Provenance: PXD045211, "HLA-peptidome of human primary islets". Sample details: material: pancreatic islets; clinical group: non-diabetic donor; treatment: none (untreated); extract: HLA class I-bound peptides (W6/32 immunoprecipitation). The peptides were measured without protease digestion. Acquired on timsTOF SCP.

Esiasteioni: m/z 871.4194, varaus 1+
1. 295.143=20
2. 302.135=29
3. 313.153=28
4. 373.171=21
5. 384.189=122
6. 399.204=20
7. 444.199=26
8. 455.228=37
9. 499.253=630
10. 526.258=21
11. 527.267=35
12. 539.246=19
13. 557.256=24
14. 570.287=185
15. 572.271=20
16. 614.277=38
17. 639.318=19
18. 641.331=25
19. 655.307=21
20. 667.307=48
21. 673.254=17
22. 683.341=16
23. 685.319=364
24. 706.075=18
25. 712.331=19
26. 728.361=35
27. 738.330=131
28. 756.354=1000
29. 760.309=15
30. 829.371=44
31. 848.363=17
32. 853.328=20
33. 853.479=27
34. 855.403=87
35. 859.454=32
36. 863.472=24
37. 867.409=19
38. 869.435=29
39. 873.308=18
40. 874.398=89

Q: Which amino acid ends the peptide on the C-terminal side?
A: It is proline (P).

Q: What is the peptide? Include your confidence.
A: TEAAPSQAP
Posterior probability: 0.99

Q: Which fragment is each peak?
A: y5 (499.253), y6 (570.287), y7 (641.331), b3 (302.135), b4 (373.171), b6 (557.256), b7 (685.319), b8 (756.354), y4-H2O (384.189), b6-H2O (539.246), b7-H2O (667.307), b8-H2O (738.330), a8 (728.361), internal PSQ-H2O (295.143), internal PSQ (313.153)

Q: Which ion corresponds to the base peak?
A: You are looking at b8 at m/z 756.354, which corresponds to the first 8 residues (TEAAPSQA), charge 1+.

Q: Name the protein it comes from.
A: Melanoma-associated antigen D2 (MAGED2, Q9UNF1), residues 141 to 149.

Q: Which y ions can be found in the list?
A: y5, y6 and y7.

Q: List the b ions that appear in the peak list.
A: b3, b4, b6, b7 and b8.